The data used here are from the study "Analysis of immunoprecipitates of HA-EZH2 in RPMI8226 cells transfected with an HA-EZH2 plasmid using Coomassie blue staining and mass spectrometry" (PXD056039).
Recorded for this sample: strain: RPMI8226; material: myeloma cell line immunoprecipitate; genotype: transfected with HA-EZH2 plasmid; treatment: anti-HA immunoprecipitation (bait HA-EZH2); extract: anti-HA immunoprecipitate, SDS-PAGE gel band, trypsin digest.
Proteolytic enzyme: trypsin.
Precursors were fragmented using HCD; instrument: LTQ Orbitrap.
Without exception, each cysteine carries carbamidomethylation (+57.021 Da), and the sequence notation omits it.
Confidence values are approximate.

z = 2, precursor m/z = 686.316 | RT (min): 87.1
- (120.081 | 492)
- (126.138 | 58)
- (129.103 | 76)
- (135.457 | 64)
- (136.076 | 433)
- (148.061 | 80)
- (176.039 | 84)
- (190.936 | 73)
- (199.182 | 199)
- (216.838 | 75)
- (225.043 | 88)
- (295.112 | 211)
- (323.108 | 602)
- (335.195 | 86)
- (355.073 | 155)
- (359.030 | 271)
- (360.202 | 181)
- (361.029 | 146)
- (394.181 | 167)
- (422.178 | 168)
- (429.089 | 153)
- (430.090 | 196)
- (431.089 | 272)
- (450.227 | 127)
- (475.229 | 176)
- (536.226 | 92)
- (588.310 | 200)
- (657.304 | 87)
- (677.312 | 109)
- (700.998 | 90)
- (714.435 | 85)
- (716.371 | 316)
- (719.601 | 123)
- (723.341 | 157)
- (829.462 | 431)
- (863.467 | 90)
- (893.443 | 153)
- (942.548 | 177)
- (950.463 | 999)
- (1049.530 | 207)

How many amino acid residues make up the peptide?
Length: 12 residues.

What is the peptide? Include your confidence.
(+27.99)-M(+15.99)FVGGLSWDTSK [0.90]

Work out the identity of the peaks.
950.463 = y_9; 323.108 = b_2; 120.081 = imm. F; 295.112 = a_2; 1049.530 = y_10; 422.178 = b_3; 394.181 = a_3; 723.341 = y_6; 893.443 = y_8; 450.227 = y_4; 677.312 = precursor-H2O²⁺; 536.226 = b_5; 335.195 = y_3; 176.039 = b_1; 129.103 = y_1-H2O

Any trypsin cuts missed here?
There are none.